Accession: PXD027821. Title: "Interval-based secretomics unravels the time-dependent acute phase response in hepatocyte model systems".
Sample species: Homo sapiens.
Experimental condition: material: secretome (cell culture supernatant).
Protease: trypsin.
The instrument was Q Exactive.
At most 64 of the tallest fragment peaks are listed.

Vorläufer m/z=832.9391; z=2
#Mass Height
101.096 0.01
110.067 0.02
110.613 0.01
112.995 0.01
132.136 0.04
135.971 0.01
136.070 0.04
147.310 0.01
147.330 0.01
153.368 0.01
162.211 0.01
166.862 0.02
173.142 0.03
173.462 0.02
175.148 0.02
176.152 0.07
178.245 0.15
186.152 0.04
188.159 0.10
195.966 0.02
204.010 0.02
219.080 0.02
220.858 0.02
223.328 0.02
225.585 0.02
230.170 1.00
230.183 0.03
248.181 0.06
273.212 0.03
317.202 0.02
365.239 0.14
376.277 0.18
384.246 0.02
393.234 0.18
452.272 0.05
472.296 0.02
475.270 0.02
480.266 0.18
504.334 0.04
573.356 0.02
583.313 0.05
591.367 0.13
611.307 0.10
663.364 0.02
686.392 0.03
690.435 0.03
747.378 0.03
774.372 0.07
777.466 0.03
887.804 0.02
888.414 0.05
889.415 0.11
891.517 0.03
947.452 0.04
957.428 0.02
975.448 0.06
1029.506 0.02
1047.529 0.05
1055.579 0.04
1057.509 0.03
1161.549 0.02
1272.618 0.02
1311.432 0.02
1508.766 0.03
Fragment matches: 230.170 is tag ion, 376.277 is y1, 393.234 is b1, 480.266 is b2, 365.239 is a1, 591.367 is y3, 611.307 is b3, 774.372 is b4, 975.448 is b6, 888.414 is b5, 583.313 is a3, 452.272 is a2, 947.452 is a6, 504.334 is y2, 777.466 is y5, 690.435 is y4, 891.517 is y6, 1161.549 is b8, 957.428 is b6-H2O, 573.356 is y3-H2O
Peptide: [TMT6plex]-YSMYNSVSQK[TMT6plex] 0.99
Mods: a TMT 6/10/11-plex tag on the N-terminus and a TMT 6/10/11-plex tag on K10
Elemental formula: C68[13C]8H119N15[15N]2O22S
Precursor mass error: -0.5 ppm
Explained intensity: 64%
Species: Homo sapiens
Precursor neutral mass: 1663.864 Da